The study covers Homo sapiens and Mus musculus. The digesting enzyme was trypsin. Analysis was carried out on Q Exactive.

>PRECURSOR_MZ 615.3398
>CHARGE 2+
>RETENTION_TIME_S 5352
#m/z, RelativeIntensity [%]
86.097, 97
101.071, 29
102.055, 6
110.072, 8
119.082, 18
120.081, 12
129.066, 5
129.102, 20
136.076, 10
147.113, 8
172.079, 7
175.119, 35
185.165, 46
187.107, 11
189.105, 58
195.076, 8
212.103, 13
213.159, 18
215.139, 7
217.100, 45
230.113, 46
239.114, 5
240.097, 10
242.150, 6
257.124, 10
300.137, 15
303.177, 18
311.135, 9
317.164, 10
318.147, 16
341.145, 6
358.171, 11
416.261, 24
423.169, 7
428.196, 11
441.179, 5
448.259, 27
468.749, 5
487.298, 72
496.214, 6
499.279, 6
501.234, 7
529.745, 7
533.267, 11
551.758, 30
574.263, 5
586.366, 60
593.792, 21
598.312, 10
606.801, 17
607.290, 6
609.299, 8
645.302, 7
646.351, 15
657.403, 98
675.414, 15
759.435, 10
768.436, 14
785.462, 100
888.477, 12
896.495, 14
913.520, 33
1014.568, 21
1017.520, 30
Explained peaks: y1 +R 175.119, y4 +QTE 533.267, y5 +L 646.351, y6 +L 759.435, y7 +E 888.477, y8 +E 1017.520, b2 +VI 213.159, a2 185.165, imm L/I 86.097, imm Q 101.071, imm E 102.055
ID: VIEELLQTER
Reliability: 99%
Formula: C53H92N14O19
Bond coverage: 6 of 9
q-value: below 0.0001
Residues whose order the peaks leave open: V1-I2, Q7-E9